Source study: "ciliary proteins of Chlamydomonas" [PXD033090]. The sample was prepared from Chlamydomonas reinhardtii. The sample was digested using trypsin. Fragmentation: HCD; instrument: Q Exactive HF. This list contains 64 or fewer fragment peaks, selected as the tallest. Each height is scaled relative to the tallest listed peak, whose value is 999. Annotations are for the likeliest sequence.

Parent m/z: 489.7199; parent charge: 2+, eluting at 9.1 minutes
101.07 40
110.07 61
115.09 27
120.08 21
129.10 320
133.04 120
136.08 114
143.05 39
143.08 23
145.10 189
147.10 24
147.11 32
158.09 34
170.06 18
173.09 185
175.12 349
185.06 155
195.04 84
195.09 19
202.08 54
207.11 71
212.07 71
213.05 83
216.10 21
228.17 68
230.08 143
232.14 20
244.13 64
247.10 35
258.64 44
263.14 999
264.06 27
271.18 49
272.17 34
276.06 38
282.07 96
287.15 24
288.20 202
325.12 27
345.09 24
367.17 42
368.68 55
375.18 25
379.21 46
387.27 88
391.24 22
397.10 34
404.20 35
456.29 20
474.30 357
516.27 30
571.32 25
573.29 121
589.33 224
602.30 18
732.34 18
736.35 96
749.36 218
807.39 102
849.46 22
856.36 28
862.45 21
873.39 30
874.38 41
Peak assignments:
y1 175.12
y2 288.20
y3 387.27
y4 474.30
y5 589.33
y6 749.36
y6^2 375.18
b2 230.08
y1-NH3 158.09
y2-NH3 271.18
y4-H2O 456.29
y5-H2O 571.32
y6-NH3 732.34
b2-H2O 212.07
b2-NH3 213.05
a2 202.08
C(cam) immonium 133.04
Peptide: DNC[Carbamidomethyl]DSVIR (confident, 99%)
PTMs: carbamidomethylation on C3
Chemical formula: C37H63N13O16S
Monoisotopic mass: 977.4236 Da
Cleavages seen: 6 of 7
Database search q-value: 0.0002
Precursor neutral mass: 977.425 Da
Residues whose order the peaks leave open: D1-N2